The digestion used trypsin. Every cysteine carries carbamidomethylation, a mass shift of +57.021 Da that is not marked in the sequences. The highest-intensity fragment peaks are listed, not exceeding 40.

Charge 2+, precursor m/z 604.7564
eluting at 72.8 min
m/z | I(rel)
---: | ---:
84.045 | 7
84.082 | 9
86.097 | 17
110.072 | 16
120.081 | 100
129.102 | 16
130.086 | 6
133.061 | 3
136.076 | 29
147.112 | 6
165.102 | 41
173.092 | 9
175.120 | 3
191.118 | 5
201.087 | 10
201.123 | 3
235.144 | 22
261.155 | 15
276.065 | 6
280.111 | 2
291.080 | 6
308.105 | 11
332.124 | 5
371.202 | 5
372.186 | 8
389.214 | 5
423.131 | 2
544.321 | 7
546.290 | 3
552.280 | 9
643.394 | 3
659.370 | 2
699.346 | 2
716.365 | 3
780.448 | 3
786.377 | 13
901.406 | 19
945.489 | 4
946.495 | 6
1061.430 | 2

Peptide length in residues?
The peptide is 9 residues long.

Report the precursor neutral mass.
The calculation (m/z − 1.00728) × 2 returns 1207.498 Da.

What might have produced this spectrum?
FCDSFYQNK - 0.99

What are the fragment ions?
147.112: y1 | 261.155: y2 | 389.214: y3 | 552.280: y4 | 699.346: y5 | 786.377: y6 | 901.406: y7 | 1061.430: y8 | 308.105: b2 | 423.131: b3 | 129.102: y1-H2O | 130.086: y1-NH3 | 371.202: y3-H2O | 372.186: y3-NH3 | 280.111: a2 | 276.065: int. CD | 84.045: Imm-Q-NH3 | 84.082: Imm-K-NH3 | 120.081: Imm-F | 136.076: Imm-Y

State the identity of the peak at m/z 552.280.
At m/z 552.280: y4, corresponding to the last 4 residues (YQNK), charge 1+.

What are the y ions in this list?
y1, y2, y3, y4, y5, y6, y7 and y8.

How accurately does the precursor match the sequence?
Theoretical m/z = 604.7557, thus error = +1.2 ppm.